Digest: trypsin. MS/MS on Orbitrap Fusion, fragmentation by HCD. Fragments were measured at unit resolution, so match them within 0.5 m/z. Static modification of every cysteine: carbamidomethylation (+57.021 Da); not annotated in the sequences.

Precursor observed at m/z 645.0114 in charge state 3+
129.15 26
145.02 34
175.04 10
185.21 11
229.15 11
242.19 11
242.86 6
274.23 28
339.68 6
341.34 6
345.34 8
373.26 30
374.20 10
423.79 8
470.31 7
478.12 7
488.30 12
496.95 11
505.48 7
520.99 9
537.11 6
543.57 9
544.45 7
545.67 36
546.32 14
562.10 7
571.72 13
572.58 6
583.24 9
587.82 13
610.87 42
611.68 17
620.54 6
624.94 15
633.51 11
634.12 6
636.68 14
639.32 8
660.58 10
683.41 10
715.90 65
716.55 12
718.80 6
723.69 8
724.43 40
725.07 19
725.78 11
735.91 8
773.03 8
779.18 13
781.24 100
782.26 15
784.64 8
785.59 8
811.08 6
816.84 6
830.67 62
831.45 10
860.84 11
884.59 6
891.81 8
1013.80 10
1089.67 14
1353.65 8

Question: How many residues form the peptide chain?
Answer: Residues: 17.

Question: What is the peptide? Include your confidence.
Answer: SGEVIQVMPKEDKAFVR
P(correct): 0.99

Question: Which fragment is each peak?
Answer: b2 at 145.02, y1 at 175.04, y2 at 274.23, b4 at 373.26, b4 13C at 374.20, y8^2 at 496.95, y13^3 at 520.99, y9^2 at 545.67, y10^2 at 610.87, y5 at 620.54, prec-H2O^3 at 639.32, y11^2 at 660.58, y12^2 at 724.43, y13^2 at 781.24, y14^2 or b15^2 at 830.67, y9 at 1089.67

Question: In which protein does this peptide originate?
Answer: Large ribosomal subunit protein uL24 (rplX, A9W4S9), residues 22 to 38.

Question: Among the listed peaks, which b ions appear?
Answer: b2 and b4.

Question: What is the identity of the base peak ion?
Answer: The signal at m/z 781.24 is annotated y13^2: the last 13 residues (IQVMPKEDKAFVR), charge 2+.

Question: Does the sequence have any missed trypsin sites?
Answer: 2 altogether: after K10 and K13.